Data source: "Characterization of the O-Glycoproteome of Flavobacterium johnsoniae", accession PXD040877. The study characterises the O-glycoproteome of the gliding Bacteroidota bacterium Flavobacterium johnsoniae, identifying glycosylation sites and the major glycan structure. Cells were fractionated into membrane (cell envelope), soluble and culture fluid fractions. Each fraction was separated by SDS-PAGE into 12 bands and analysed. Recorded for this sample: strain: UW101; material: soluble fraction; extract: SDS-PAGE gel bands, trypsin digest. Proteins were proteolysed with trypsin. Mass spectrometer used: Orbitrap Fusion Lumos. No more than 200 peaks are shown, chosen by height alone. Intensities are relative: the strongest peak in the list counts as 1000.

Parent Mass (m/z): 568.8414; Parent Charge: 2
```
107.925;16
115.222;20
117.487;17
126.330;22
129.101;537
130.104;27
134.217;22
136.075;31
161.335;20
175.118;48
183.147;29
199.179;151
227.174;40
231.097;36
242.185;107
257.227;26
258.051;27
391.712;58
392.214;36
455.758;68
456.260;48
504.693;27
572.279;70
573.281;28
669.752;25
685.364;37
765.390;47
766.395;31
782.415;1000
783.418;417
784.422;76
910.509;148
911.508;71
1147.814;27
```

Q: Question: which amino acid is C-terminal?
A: R (arginine).

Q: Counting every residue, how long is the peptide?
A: Residues: 9.

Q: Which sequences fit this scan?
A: ILKPIYSFR - near certain, 99%

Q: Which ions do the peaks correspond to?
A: y1 (175.12) | y4 (572.28) | y5 (685.36) | y6 (782.42) | y6^2+ (391.71) | y7 (910.51) | y7^2+ (455.76) | b2 (227.17) | y6-NH3 (765.39) | a2 (199.18) | LK internal (242.19) | Y immonium (136.08) | y6^2+ isotope (392.21) | y7^2+ isotope (456.26) | y4 isotope (573.28) | y6-NH3 isotope (766.40) | y6 isotope (783.42) | y6 2nd isotope (784.42) | y7 isotope (911.51)

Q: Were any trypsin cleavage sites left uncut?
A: No.

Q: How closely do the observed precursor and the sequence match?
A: The deviation from the calculated m/z of 568.8450 is -6.3 ppm.

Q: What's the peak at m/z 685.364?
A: The peak at m/z 685.364 is assigned to y5, which represents the last 5 residues (IYSFR), charge 1+.

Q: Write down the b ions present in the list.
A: b2.